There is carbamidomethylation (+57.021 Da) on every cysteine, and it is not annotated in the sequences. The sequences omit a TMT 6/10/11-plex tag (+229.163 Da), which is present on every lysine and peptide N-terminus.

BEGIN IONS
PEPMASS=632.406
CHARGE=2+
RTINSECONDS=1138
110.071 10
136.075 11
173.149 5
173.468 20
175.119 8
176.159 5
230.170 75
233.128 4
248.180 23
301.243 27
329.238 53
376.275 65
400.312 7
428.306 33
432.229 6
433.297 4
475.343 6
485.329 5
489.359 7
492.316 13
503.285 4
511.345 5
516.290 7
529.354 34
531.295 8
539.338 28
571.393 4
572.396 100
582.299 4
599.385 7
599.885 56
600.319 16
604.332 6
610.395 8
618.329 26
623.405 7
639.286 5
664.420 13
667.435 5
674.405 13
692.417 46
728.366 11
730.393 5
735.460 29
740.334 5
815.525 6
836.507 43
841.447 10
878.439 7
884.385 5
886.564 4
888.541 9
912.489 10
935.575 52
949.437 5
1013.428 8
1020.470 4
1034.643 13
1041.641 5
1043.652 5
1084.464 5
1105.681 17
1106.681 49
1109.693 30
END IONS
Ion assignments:
136.075: imm(Y)
230.170: tag ion
301.243: a1
329.238: b1
376.275: y1
400.312: a2
428.306: b2
475.343: y2
511.345: b3-H2O
529.354: b3
572.396: y3
623.405: p-H2O²⁺
664.420: a4
674.405: b4-H2O
692.417: b4
735.460: y4
836.507: y5
888.541: b6
935.575: y6
Interpretation: VVTYPVK
Chance of being right: 0.99
Other contenders: none
PTMs: only the fixed ones
Chemical formula: C55[13C]8H104N10[15N]2O14
Calculated mass: 1262.8004 Da
Intensity explained: 56%
Backbone bonds with an ion: 6 of 6
From protein: COP9 signalosome complex subunit 3 N-terminal helical repeats domain-containing protein (CTHT_0051750, G0SDH0)
Measured neutral mass: 1262.797 Da

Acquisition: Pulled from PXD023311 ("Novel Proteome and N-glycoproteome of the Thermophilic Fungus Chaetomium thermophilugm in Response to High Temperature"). Taxonomy: Thermochaetoides thermophila. Experimental condition: strain: CGMCC 3.17990; material: mycelium; medium: CCM medium; time: 3 days growth; temperature: 30, 50 and 55 °C mixed in one TMT set; fraction: 5. Protease used: trypsin. Measured on Q Exactive Plus (HCD).